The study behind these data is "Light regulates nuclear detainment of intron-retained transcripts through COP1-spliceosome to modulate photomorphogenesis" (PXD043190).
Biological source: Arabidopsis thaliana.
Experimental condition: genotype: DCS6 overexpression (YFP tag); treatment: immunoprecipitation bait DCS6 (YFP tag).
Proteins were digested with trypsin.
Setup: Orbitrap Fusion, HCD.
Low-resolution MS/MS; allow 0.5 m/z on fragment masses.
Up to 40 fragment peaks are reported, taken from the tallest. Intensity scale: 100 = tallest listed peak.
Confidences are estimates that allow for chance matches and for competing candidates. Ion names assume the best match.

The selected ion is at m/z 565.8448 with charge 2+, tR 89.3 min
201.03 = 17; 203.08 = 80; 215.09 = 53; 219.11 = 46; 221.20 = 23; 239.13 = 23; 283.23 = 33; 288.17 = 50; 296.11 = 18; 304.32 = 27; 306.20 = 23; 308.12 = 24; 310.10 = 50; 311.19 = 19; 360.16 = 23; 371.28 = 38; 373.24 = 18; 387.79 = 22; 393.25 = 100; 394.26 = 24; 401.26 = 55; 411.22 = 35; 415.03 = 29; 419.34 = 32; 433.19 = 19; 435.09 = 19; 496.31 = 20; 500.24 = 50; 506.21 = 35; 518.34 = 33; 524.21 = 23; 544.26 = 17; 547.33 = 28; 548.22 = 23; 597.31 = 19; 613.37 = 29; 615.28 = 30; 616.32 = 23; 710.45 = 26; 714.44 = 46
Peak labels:
  203.08 y2+ +LA
  304.32 y3+ +T
  613.37 y6+ +PVL
  219.11 b2+ +FA
  306.20 b3+ +S
  419.34 b4+ +I
  518.34 b5+ +V
  615.28 b6+ +P
  714.44 b7+ +V
  201.03 b2-H2O+
  288.17 b3-H2O+
  401.26 b4-H2O+
  597.31 b6-H2O+
Candidates, best first:
1) FASIVPVLTLA	99%
Chemical formula: C55H91N11O14; Calculated monoisotopic mass: 1129.6747 Da; Precursor error: +0.3 ppm; Backbone bonds with an ion: 8 of 10; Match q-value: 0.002; Specificity: one end was not made by the enzyme; Order taken from the database: F1-A2, L10-A11